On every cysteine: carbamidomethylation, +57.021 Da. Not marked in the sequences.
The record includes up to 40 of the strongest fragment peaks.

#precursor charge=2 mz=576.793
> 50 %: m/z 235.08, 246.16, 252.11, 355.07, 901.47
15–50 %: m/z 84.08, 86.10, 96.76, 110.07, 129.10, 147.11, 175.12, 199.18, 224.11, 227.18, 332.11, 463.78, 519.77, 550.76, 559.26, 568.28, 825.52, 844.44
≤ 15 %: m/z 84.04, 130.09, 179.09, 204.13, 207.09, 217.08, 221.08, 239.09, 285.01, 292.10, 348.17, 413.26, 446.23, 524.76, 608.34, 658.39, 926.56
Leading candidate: NHGGEVLAEAR
How sure: 0.99
Modified residues: none; Explained intensity: 55%; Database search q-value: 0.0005; Source protein: hydroxymethylbilane synthase (TRIADDRAFT_56012, B3RTQ8); Position in protein: 296-306
Explained peaks:
y(1)	175.12
y(2)	246.16
y(4)	446.23
y(6)	658.39
y(8)	844.44
y(9)	901.47
y(10)^2	519.77
b(2)	252.11
b(2)-17	235.08
b(3)-17	292.10
b(5)-18^2	239.09
a(2)	224.11
p-17^2	568.28
immonium E-18	84.04
immonium L/I	86.10
immonium H	110.07

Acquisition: The biological source of the sample is Trichoplax sp. H2. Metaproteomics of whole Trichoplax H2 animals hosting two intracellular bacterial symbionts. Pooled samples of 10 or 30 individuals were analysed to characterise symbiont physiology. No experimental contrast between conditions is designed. The sample: material: whole animals. Proteins were proteolysed with trypsin. The instrument in this experiment was Q Exactive; ions were fragmented by HCD.